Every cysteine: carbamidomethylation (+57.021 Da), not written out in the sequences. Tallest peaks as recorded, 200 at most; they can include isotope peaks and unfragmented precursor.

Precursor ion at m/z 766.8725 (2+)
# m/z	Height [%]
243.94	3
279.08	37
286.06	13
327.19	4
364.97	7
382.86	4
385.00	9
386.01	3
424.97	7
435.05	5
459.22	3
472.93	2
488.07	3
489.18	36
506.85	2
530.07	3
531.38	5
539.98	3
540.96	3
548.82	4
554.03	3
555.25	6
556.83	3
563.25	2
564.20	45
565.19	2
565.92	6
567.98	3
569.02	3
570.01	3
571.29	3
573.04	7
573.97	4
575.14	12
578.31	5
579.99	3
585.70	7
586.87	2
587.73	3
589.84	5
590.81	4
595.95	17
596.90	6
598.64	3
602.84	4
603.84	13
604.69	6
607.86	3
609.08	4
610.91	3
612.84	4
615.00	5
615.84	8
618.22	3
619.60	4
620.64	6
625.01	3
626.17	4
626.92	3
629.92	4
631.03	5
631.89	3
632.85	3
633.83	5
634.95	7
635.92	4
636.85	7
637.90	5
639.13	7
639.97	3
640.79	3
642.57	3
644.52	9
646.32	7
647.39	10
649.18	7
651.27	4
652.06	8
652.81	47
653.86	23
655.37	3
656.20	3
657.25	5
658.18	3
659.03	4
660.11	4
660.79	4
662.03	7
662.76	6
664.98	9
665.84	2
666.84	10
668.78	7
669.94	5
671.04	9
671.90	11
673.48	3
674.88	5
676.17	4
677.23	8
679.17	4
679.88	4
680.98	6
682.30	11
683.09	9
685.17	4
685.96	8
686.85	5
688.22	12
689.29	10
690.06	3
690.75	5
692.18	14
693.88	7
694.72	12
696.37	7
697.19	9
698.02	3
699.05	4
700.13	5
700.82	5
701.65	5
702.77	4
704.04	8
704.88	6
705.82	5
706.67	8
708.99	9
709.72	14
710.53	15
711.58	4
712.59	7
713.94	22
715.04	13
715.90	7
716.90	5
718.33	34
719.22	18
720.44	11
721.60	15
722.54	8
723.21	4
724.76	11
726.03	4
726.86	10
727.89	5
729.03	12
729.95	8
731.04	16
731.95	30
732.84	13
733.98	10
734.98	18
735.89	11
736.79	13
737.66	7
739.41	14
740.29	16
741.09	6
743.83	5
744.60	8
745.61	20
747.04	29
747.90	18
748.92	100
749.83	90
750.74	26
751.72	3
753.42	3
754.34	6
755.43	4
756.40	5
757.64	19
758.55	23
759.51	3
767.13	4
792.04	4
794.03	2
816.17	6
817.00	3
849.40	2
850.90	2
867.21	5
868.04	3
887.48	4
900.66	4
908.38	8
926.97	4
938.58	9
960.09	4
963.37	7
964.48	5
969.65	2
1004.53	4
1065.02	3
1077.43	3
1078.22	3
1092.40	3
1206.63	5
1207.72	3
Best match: YYNEFKDEVVAR
Assignment confidence: probable
Alternative assignments: n/a
Modifications: none
Formula: C70H101N17O22
Theoretical neutral mass: 1531.7307 Da
Precursor error: -0.2 ppm
Observed mass: 1531.730 Da
Stretches of unproven order: N3-K6, D7-R12
Identified fragments:
y10++ 603.84
y6 688.22
y10 1206.63
y10 iso1 1207.72

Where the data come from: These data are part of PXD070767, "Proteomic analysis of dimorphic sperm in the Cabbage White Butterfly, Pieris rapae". The sample is from Pieris rapae rapae. Recorded for this sample: health: wild-caught adult male. Proteolysis: trypsin. Acquisition: CID on Orbitrap Fusion Lumos. Fragments were measured at unit resolution, so match them within 0.5 m/z.